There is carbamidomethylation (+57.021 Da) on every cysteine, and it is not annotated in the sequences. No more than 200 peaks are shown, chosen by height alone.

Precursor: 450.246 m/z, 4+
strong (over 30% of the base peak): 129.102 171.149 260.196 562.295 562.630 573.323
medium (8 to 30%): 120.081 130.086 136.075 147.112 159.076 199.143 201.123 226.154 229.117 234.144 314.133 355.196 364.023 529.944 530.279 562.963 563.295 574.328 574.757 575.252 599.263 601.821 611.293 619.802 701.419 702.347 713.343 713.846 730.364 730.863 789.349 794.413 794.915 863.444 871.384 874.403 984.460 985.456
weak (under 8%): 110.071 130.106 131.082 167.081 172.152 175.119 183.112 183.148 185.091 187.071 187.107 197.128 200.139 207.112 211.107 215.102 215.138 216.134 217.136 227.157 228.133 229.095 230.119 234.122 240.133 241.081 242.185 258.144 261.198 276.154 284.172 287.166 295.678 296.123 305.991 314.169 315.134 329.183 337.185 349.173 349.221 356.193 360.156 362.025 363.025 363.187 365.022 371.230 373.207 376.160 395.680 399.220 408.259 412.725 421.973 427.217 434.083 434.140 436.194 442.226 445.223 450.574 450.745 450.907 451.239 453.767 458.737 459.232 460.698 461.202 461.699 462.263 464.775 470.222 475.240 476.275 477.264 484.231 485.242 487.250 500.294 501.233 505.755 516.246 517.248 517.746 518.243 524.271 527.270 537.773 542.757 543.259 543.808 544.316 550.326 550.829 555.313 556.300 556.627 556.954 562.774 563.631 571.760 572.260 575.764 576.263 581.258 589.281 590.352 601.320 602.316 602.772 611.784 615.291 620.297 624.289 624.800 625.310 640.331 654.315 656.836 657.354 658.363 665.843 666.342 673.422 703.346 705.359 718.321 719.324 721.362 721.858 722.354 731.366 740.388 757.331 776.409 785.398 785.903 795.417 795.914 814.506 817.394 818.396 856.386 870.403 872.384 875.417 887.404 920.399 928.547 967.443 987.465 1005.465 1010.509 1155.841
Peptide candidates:
- LPKEEDSANLKPSELK (0.99)
Matched intensity: 51% | Bonds covered: 15 of 15 | Neutral mass: 1796.955 Da | Order not fixed by the main ion series: none
Matched peaks:
- 129.102: y1-H2O
- 573.323: y5
- 562.630: y15(3+) M+1
- 562.295: y15(3+)
- 260.196: y2
- 730.863: y13(2+) M+1
- 574.328: y5 M+1
- 730.364: y13(2+)
- 562.963: y15(3+) M+2
- 147.112: y1
- 984.460: b9
- 794.413: y14(2+)
- 701.419: y6
- 529.944: y14(3+)
- 530.279: y14(3+) M+1
- 314.133: PSE internal
- 794.915: y14(2+) M+1
- 130.086: y1-NH3
- 985.456: b9 M+1
- 599.263: PKEED internal
- 355.196: PKE internal
- 563.295: y15(3+) M+3
- 242.185: y2-H2O
- 555.313: y5-H2O
- 665.843: y12(2+)
- 543.808: y10(2+)
- 731.366: y13(2+) M+2
- 721.858: y13-NH3(2+)
- 427.217: PSEL internal
- 721.362: y13-H2O(2+)
- 487.250: y13(3+)
- 814.506: y7
- 722.354: y13-NH3(2+) M+1
- 261.198: y2 M+1
- 296.123: PSE-H2O internal
- 464.775: y8(2+)
- 130.106: y1-H2O M+1
- 287.166: y5(2+)
- 500.294: y9(2+)
- 705.359: b13(2+)
- 928.547: y8
- 795.417: y14(2+) M+2
- 795.914: y14(2+) M+3
- 666.342: y12(2+) M+1
- 442.226: KPSE internal
- 476.275: y4
- 183.148: a2
- 656.836: y12-H2O(2+)
- 967.443: b9-NH3
- 601.320: y11(2+)
- 371.230: y3-H2O
- 315.134: PSE internal M+1
- 337.185: PKE-H2O internal
- 421.973: y15(4+)
- 556.300: y5-NH3

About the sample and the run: Sampled organism(s): Homo sapiens. Digestion of the proteins employed trypsin. Fragment ions were generated by HCD.